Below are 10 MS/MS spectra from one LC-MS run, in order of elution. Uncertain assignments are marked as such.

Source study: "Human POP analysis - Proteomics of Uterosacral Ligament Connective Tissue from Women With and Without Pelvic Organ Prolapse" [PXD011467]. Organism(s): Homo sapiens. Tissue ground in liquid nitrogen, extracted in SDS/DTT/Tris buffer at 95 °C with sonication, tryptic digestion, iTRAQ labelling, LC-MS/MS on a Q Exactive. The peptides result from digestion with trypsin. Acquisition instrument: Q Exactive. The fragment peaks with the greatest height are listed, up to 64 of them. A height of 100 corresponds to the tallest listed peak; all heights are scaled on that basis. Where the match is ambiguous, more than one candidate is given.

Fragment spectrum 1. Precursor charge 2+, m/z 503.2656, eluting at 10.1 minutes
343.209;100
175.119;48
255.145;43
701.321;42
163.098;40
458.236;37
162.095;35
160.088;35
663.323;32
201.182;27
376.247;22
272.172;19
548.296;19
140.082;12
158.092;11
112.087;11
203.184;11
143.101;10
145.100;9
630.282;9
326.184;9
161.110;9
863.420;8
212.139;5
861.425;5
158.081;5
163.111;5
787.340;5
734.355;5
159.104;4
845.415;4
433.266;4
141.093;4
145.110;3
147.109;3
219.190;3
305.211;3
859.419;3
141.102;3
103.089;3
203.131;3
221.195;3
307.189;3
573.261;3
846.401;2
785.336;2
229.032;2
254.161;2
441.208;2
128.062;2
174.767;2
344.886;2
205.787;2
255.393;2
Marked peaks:
imm. R-NH3 112.087
y1-NH3 158.092
y1 175.119
y2-H2O 254.161
y2-NH3 255.145
y2 272.172
intact tag 305.211
y3-NH3 326.184
y3 343.209
b1 376.247
b2 433.266
y4-NH3 441.208
y4 458.236
b3 548.296
y5 573.261
y6 630.282
b4 663.323
b5 734.355
Sequences that fit:
1. [iTRAQ8plex]-AGDDAPR, confident, 99%
Share of listed intensity explained: 54%

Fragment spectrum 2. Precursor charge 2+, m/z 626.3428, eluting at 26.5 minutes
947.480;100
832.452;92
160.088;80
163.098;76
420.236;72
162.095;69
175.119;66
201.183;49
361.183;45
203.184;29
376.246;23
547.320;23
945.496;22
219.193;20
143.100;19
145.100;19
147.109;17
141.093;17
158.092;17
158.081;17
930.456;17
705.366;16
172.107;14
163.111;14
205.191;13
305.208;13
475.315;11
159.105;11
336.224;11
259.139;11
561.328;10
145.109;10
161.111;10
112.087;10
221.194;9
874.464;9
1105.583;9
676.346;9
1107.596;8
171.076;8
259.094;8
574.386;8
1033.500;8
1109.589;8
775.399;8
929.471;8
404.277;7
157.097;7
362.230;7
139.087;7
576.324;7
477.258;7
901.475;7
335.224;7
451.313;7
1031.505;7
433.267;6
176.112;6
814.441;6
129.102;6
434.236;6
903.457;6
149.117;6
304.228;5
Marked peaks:
imm. R-NH3 112.087
y1-NH3 158.092
y1 175.119
y2-NH3 259.139
b1 420.236
y4 434.236
b2 477.258
y5 547.320
b3 576.324
b4 705.366
y8-H2O 814.441
y8 832.452
Sequences that fit:
1. [iTRAQ8plex]-N[Deamidated]GVELSATR, confident, 99%
Share of listed intensity explained: 26%

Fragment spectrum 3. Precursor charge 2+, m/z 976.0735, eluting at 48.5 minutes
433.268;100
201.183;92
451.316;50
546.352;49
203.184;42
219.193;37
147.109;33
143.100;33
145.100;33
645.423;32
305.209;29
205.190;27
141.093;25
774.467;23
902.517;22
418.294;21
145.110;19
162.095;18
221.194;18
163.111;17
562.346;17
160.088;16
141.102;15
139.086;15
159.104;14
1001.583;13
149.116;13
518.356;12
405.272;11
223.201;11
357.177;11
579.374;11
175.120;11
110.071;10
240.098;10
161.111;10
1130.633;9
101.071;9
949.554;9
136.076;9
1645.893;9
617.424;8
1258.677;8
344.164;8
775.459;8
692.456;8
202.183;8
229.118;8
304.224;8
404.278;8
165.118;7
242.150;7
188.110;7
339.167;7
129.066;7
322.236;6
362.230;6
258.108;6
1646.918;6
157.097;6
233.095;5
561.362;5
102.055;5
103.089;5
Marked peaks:
imm. Q 101.071
imm. E 102.055
intact tag 305.209
int(VEQ-H2O) 339.167
int(VEQ) 357.177
a1 405.272
b1 433.268
y1 451.316
a2 518.356
b2 546.352
y2-H2O 561.362
y2-NH3 562.346
y2 579.374
a3 617.424
b3 645.423
y3 692.456
b4 774.467
b5 902.517
y5 949.554
b6 1001.583
b7 1130.633
b8 1258.677
Sequences that fit:
1. [iTRAQ8plex]-QLVEQVEQIQK[iTRAQ8plex] isolated at M+1, confident, 98%
Share of listed intensity explained: 40%

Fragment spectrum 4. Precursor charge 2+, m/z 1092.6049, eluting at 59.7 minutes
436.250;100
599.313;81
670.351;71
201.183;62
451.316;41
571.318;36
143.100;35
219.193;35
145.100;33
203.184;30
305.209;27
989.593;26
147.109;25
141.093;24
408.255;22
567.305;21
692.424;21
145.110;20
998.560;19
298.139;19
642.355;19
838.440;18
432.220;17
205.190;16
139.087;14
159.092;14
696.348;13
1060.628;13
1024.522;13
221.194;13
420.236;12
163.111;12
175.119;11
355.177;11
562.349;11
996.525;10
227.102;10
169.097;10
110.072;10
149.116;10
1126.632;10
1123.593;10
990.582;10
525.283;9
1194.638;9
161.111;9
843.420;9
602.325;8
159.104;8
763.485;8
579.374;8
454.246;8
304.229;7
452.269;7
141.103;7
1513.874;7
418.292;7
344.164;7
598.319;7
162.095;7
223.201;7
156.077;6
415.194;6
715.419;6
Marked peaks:
int(AP-CO) 141.103
imm. W 159.092
int(AP) 169.097
int(PE) 227.102
int(APE) 298.139
intact tag 305.209
int(PAW) 355.177
a1 408.255
b1 436.250
y1 451.316
int(PAWV) 454.246
int(PAWVA) 525.283
y2-NH3 562.349
a2 571.318
y2 579.374
b2 599.313
a3 642.355
b3 670.351
y4 763.485
b5 838.440
y6 989.593
a6 996.525
b6 1024.522
y7 1060.628
b7 1123.593
b8 1194.638
y11 1513.874
Sequences that fit:
1. [iTRAQ8plex]-MYAPAWVAPEALQK[iTRAQ8plex] isolated at M+1, confident, 99%
Share of listed intensity explained: 52%

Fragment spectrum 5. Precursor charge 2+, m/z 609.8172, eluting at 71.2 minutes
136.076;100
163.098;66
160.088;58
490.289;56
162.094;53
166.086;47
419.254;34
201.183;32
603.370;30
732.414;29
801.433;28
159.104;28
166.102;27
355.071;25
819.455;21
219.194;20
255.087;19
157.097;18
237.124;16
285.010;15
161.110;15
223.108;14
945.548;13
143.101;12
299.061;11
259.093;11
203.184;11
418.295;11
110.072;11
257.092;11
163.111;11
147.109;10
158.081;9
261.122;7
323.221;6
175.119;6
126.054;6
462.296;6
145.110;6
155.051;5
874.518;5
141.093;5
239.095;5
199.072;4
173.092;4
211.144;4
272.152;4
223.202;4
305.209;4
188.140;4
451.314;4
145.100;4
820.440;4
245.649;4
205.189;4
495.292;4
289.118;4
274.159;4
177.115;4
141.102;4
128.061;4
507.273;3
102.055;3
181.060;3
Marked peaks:
imm. E 102.055
imm. Y 136.076
y1 166.086
y2 237.124
intact tag 305.209
b1 419.254
a2 462.296
b2 490.289
b3 603.370
b4 732.414
b5-H2O 801.433
b5 819.455
Sequences that fit:
1. [iTRAQ8plex]-NALESYAF, confident, 99%
Share of listed intensity explained: 37%

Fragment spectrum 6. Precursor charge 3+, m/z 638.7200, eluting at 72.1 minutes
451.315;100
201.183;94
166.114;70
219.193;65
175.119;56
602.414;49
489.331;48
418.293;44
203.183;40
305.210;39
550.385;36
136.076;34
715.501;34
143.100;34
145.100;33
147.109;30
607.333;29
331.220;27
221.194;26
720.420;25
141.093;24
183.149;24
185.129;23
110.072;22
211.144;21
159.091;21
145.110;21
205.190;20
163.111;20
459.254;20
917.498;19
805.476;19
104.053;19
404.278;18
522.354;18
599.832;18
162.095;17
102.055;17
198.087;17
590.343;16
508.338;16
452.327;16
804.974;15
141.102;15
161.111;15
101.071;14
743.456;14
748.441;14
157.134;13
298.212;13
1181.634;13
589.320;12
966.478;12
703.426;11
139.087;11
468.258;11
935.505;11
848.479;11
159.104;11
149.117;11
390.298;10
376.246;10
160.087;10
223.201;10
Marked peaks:
imm. Q 101.071
imm. E 102.055
y2^2 166.114
y1 175.119
int(ALL) 298.212
y2 331.220
a1 390.298
b1 418.293
b2 489.331
y10^2 599.832
b3 602.414
b4 715.501
y13^2 748.441
y10-NH3 1181.634
Sequences that fit:
1. [iTRAQ8plex]-IALLPLLQAETDRR isolated at M+1, leaning, 75%
2. something unlisted, doubtful, 25%

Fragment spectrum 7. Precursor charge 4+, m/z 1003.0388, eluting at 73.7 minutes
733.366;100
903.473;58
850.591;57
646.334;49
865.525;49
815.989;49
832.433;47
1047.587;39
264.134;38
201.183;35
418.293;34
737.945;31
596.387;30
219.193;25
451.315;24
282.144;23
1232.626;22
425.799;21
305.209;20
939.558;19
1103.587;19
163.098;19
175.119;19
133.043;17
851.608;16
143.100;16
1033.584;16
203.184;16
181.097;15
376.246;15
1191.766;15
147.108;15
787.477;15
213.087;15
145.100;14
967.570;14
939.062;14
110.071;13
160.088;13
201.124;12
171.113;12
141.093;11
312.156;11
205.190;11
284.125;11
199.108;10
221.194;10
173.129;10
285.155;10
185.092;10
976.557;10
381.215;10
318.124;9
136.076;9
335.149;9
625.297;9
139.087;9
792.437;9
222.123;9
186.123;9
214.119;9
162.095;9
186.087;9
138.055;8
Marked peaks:
imm. C(cam) 133.043
int(VA) 171.113
int(TV-CO) 173.129
y1 175.119
int(PT-H2O) 181.097
int(SP) 185.092
int(AN) 186.087
int(NV-CO) 186.123
int(PT) 199.108
int(TV) 201.124
int(NV) 214.119
int(PAD) 284.125
int(VAN) 285.155
y2-NH3 318.124
y2 335.149
b1 418.293
b2^2 425.799
b5^2 596.387
int(PPFPAD) 625.297
y5 646.334
y6 733.366
b8^2 737.945
b9^2 787.477
b10^2 815.989
y7 832.433
b2 850.591
b11^2 865.525
y8 903.473
b12^2 939.062
b12^2 M+1 939.558
b13^2 967.570
b14^2 1047.587
y10 1103.587
b5 1191.766
y11 1232.626
Sequences that fit:
1. [iTRAQ8plex]-LK[iTRAQ8plex]PPFPADVGVFGC[Carbamidomethyl]PTTVANVETVAVSPTIC[Carbamidomethyl]R isolated at M+1, leaning, 65%
2. [iTRAQ8plex]-LK[iTRAQ8plex]PPFPADVGVFGC[Carbamidomethyl]PTTVAN[Deamidated]VETVAVSPTIC[Carbamidomethyl]R, doubtful, 35%
The extra dalton could be deamidation or an isotope peak.

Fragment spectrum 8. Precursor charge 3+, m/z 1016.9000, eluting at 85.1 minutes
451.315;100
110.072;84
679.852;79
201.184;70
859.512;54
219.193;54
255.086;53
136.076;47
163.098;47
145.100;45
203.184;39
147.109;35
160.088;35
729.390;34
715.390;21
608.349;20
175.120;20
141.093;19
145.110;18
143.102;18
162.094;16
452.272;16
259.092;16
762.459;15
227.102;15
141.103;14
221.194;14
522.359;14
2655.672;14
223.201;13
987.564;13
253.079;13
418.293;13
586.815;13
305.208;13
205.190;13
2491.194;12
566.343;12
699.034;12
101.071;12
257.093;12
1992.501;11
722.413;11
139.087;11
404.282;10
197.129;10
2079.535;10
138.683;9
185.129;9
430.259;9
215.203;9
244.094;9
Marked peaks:
imm. Q 101.071
imm. H 110.072
intact tag 305.208
y5^2 430.259
y1 451.315
b1 452.272
y2 566.343
b8^2 586.815
b10^2 679.852
b11^2 729.390
y4 762.459
y5 859.512
b6 987.564
Sequences that fit:
1. [iTRAQ8plex]-FHGILDQGEGVLIIFDEPPVDK[iTRAQ8plex] isolated at M+2, fairly confident, 90%
Share of listed intensity explained: 35%

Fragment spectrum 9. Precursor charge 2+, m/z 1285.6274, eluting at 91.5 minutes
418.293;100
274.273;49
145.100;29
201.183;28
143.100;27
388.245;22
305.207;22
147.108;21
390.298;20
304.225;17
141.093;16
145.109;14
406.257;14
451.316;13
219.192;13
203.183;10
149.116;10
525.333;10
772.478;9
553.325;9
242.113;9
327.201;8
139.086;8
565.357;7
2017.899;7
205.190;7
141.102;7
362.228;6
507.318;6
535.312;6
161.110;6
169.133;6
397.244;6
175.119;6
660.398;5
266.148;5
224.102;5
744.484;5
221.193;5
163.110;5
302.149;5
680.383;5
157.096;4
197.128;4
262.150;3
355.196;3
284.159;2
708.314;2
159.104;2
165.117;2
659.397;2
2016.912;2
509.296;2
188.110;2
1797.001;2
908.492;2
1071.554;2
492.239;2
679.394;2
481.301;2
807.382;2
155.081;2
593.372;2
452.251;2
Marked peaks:
y1 175.119
y2 262.150
b1 406.257
y4 492.239
a2 525.333
b2-H2O 535.312
b2 553.325
y6 708.314
y7 807.382
y18 2016.912
y18 M+1 2017.899
Sequences that fit:
1. [iTRAQ8plex]-TFPGFFSPMLGEFVSETESR isolated at M+1, fairly confident, 90%
Share of listed intensity explained: 10%

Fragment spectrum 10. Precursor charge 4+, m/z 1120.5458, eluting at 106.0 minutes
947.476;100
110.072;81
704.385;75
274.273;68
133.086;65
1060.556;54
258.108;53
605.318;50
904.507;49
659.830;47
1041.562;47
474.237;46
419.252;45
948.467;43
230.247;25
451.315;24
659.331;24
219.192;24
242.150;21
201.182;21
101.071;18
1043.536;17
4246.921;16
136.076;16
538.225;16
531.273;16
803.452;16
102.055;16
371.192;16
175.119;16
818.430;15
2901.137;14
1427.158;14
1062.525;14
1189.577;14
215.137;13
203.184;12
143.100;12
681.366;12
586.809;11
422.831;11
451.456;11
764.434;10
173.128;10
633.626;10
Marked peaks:
imm. Q 101.071
imm. E 102.055
imm. H 110.072
imm. Y 136.076
y1 175.119
int(LT) 215.137
int(LQ) 242.150
int(QE) 258.108
int(ELQ) 371.192
b1 419.252
int(PDSTH) 538.225
y10^2 586.809
b3 605.318
b4 704.385
y7 803.452
b5 818.430
y8 904.507
b6 947.476
y9 1041.562
b7-NH3 1043.536
b7 1060.556
y18^2 1062.525
Sequences that fit:
1. [iTRAQ8plex]-NADVNELQEIASEPDSTHVYNVAEFDLMHTVVESLTR isolated at M+2, fairly confident, 85%
2. something unlisted, doubtful, 15%
Share of listed intensity explained: 58%